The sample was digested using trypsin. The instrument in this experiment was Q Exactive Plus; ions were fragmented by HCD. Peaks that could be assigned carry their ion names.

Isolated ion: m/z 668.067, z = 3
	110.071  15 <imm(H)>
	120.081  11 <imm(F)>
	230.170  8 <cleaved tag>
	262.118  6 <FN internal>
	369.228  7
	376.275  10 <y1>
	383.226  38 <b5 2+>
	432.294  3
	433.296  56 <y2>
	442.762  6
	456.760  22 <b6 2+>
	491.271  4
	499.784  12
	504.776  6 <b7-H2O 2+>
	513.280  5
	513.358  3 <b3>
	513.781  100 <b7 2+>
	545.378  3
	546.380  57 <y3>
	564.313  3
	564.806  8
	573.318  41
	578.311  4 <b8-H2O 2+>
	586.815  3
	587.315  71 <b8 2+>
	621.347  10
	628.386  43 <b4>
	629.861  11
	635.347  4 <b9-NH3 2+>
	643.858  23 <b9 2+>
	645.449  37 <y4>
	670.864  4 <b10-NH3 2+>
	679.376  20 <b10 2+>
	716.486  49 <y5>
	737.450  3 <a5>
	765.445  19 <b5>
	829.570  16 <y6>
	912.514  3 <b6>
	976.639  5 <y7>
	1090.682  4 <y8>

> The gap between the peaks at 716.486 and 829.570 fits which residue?
Here the gap is 113.084, a match for leucine or isoleucine (L/I) with its residue mass of 113.084.

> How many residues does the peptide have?
14 amino acid residues.

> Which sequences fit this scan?
[+229.1629]-IGLDHFNFLAVLGK[+229.1629] [99%]